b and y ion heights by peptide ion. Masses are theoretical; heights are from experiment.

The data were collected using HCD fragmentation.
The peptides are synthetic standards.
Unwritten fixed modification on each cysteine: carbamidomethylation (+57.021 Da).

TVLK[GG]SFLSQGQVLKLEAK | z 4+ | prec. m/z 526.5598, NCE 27
147.113 0.050 = y1+
201.123 0.320 = b2+
218.150 0.110 = y2+
314.207 0.030 = b3+
347.193 0.010 = y3+
395.727 0.010 = b6++
400.903 0.030 = y11+++
438.598 0.020 = y12+++
452.269 0.020 = b7++
460.277 0.040 = y4+
487.621 0.010 = y13+++
493.306 0.120 = y9++
556.345 0.010 = b4+
557.335 0.100 = y10++
597.344 0.170 = y15+++
600.851 0.550 = y11++
629.363 0.120 = b16+++
635.039 1.000 = y16+++
657.393 0.270 = y12++
701.456 0.090 = y6+
730.927 0.080 = y13++
774.443 0.340 = y14++
790.446 0.050 = b6+
800.524 0.050 = y7+
895.512 0.040 = y15++
903.530 0.020 = b7+
985.604 0.070 = y9+

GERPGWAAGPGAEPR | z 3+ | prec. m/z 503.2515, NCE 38
175.119 0.100 = y1+
187.071 0.030 = b2+
272.172 0.860 = y2+
313.666 0.550 = y6++
342.177 0.070 = y7++
343.172 0.160 = b3+
377.685 0.110 = b7++
401.214 0.070 = y3+
413.204 0.050 = b8++
441.714 0.020 = b9++
472.251 0.170 = y4+
497.247 0.100 = b5+
529.273 1.000 = y5+
554.270 0.010 = b12++
626.326 0.560 = y6+
667.318 0.020 = b14++
683.347 0.550 = y7+
754.363 0.480 = b7+
825.421 0.140 = y9+
882.422 0.190 = b9+

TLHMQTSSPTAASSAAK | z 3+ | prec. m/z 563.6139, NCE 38
145.097 0.020 = y3++
147.113 0.260 = y1+
215.139 0.050 = b2+
218.150 0.310 = y2+
289.187 0.200 = y3+
306.152 0.040 = b5++
352.198 1.000 = b3+
356.676 0.020 = b6++
376.219 0.250 = y4+
402.217 0.260 = y9++
463.251 0.470 = y5+
483.238 0.310 = b4+
534.288 0.610 = y6+
542.758 0.010 = b10++
605.325 0.870 = y7+
611.297 0.390 = b5+
657.311 0.040 = b13++
706.373 0.670 = y8+
712.345 0.190 = b6+
799.377 0.070 = b7+
803.426 0.430 = y9+
886.409 0.090 = b8+
890.458 0.060 = y10+

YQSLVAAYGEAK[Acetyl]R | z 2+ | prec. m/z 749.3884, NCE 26
175.119 0.040 = y1+
292.129 0.350 = b2+
345.224 0.040 = y2+
379.161 0.140 = b3+
416.262 0.060 = y3+
492.245 0.090 = b4+
545.304 0.060 = y4+
591.314 0.070 = b5+
602.326 0.340 = y5+
603.828 0.010 = y11++
662.351 0.050 = b6+
667.857 0.010 = y12++
733.388 0.040 = b7+
765.389 0.440 = y6+
836.426 0.450 = y7+
896.451 0.010 = b8+
907.463 1.000 = y8+
1006.532 0.470 = y9+
1119.616 0.140 = y10+
1206.648 0.580 = y11+

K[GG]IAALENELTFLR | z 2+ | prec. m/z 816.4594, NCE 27
175.119 0.040 = y1+
288.203 0.070 = y2+
356.229 0.270 = b2+
427.266 0.230 = b3+
435.271 0.060 = y3+
498.303 0.120 = b4+
536.319 0.090 = y4+
611.388 0.100 = b5+
649.403 0.070 = y5+
740.430 0.050 = b6+
892.489 0.150 = y7+
983.516 0.040 = b8+
1021.531 0.330 = y8+
1134.615 0.330 = y9+
1197.647 0.040 = b10+
1205.652 0.460 = y10+
1276.690 1.000 = y11+
1389.774 0.060 = y12+

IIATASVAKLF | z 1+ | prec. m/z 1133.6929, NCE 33
227.175 1.000 = b2+
279.170 0.200 = y2+
298.213 0.610 = b3+
399.260 0.510 = b4+
407.265 0.840 = y3+
470.297 0.410 = b5+
478.302 0.550 = y4+
557.329 0.410 = b6+
577.371 0.120 = y5+
656.398 0.230 = b7+
664.403 0.150 = y6+
727.435 0.170 = b8+
855.530 0.160 = b9+
968.614 0.970 = b10+

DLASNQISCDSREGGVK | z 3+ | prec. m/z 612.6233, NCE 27
147.113 0.040 = y1+
229.118 0.350 = b2+
300.155 0.090 = b3+
360.224 0.020 = y4+
366.704 0.030 = y7++
387.187 0.020 = b4+
504.232 0.020 = y9++
547.748 0.170 = y10++
604.290 0.160 = y11++
629.289 0.010 = b6+
668.320 0.100 = y12++
725.341 0.220 = y13++
732.400 0.030 = y7+
768.857 0.640 = y14++
804.376 1.000 = y15++
1007.457 0.020 = y9+
1094.490 0.060 = y10+
1207.574 0.010 = y11+

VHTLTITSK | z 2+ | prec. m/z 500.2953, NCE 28
147.113 0.110 = y1+
234.145 0.160 = y2+
237.135 1.000 = b2+
335.193 0.160 = y3+
338.182 0.120 = b3+
448.277 0.050 = y4+
450.761 0.920 = y8++
451.266 0.400 = b4+
549.324 0.100 = y5+
552.314 0.030 = b5+
662.408 0.160 = y6+
665.398 0.020 = b6+
763.456 0.850 = y7+
766.446 0.010 = b7+
900.515 0.030 = y8+

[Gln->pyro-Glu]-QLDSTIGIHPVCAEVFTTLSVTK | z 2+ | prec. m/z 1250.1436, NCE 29
147.113 0.230 = y1+
248.160 0.420 = y2+
434.261 0.380 = y4+
528.230 0.150 = b5+
547.345 0.130 = y5+
641.314 0.160 = b6+
648.393 0.230 = y6+
698.336 0.490 = b7+
749.440 0.150 = y7+
752.859 0.120 = b14++
802.393 0.260 = b15++
811.420 0.200 = b8+
844.937 0.380 = y15++
929.990 0.430 = y17++
948.479 0.880 = b9+
1080.572 0.380 = y20++
1144.600 0.220 = b11+
1355.688 0.150 = y12+
1504.710 0.260 = b14+
1551.809 1.000 = y14+
1603.778 0.350 = b15+
1688.868 0.330 = y15+
1858.973 0.150 = y17+

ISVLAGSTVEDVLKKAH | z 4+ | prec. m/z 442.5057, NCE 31
156.077 1.000 = y1+
201.123 0.570 = b2+
227.114 0.270 = y2+
298.698 0.040 = y5++
300.192 0.560 = b3+
346.870 0.060 = y9+++
348.232 0.200 = y6++
355.209 0.280 = y3+
380.552 0.050 = y10+++
405.745 0.230 = y7++
409.563 0.010 = y11+++
413.276 0.250 = b4+
452.249 0.040 = y13+++
470.267 0.920 = y8++
483.304 0.310 = y4+
484.313 0.110 = b5+
519.801 0.950 = y9++
541.334 0.040 = b6+
570.325 0.480 = y10++
596.388 0.240 = y5+
613.841 0.130 = y11++
642.351 0.220 = y12++
677.870 0.150 = y13++
695.456 0.100 = y6+
734.412 0.070 = y14++
810.483 0.170 = y7+
939.526 0.210 = y8+
1038.594 0.040 = y9+

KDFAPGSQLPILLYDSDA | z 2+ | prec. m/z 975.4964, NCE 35
205.082 0.420 = y2+
244.129 0.470 = b2+
292.114 0.430 = y3+
391.198 0.120 = b3+
407.141 0.250 = y4+
462.235 1.000 = b4+
472.745 0.130 = b9++
521.272 0.420 = b10++
559.287 0.150 = b5+
570.204 0.370 = y5+
577.814 0.210 = b11++
616.309 0.060 = b6+
634.356 0.230 = b12++
683.288 0.140 = y6+
690.898 0.060 = b13++
703.341 0.090 = b7+
772.430 0.020 = b14++
796.372 0.100 = y7+
831.400 0.270 = b8+
873.459 0.030 = b16++
909.456 0.020 = y8+
944.484 0.850 = b9+
1006.509 0.160 = y9+
1041.536 0.060 = b10+
1119.593 0.020 = y10+
1154.620 0.420 = b11+
1267.704 0.280 = b12+
1380.789 0.100 = b13+

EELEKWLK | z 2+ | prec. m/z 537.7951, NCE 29
147.113 0.510 = y1+
259.092 0.490 = b2+
260.197 0.010 = y2+
352.211 0.020 = y5++
372.177 0.090 = b3+
408.753 0.530 = y6++
473.274 0.120 = y7++
501.219 0.060 = b4+
574.371 0.840 = y4+
703.414 0.730 = y5+
816.498 1.000 = y6+
928.477 0.100 = b7+
945.540 0.100 = y7+

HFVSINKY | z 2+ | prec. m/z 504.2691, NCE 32
182.081 0.250 = y1+
285.135 1.000 = b2+
310.176 0.280 = y2+
384.203 0.340 = b3+
424.219 0.140 = y3+
471.235 0.400 = b4+
537.303 0.030 = y4+
584.319 0.210 = b5+
624.335 0.110 = y5+
698.362 0.270 = b6+
723.404 0.160 = y6+
826.457 0.040 = b7+
870.472 0.100 = y7+